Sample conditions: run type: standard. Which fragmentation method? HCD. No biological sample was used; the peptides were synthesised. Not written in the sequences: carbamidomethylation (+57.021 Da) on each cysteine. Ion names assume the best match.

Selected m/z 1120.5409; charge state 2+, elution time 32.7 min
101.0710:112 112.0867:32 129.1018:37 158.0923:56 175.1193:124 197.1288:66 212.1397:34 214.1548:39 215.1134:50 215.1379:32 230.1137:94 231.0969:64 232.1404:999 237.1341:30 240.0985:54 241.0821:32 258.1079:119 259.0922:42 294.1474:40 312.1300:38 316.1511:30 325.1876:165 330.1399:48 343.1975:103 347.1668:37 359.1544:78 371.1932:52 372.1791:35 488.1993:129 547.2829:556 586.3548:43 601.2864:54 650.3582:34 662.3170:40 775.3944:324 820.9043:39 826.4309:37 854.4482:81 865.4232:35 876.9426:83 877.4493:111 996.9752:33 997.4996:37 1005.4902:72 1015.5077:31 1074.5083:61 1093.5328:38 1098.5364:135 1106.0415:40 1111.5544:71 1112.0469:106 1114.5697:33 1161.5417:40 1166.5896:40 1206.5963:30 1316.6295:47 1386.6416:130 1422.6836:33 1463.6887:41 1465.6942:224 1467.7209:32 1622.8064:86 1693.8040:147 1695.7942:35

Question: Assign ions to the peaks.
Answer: {"y2": 232.14, "y5": 547.28, "y7": 775.39, "b13": 1465.69, "b15": 1693.80, "y13": 1386.64, "b4": 488.20, "y1": 175.12, "int. EQ": 258.11, "imm(Q)": 101.07, "y16^2+ isotope": 877.45, "p-NH3^2+": 1112.05, "int. EQ-CO": 230.11, "y16^2+": 876.94, "b7": 854.45, "b3": 359.15, "y18^2+": 1005.49, "p-H2O^2+": 1111.55, "b2": 231.10, "y10": 1074.51, "y1-NH3": 158.09, "b5": 601.29, "int. EQ-H2O": 240.10, "int. QEL": 371.19, "y2-NH3": 215.11, "y3-NH3": 330.14, "y6": 662.32, "y11": 1161.54, "b10": 1166.59, "y3": 347.17, "y18-NH3^2+": 996.98, "imm(R-NH3)": 112.09, "int. SDL": 316.15}

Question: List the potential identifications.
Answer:
1. TEQELPRPQSPSDLDSLDGR, very high, 99%

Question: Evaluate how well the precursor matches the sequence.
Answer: The calculated m/z is 1120.5431, so the error is -2.0 ppm.

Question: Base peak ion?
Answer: m/z 232.1404: y2, the last 2 residues (GR), charge 1+.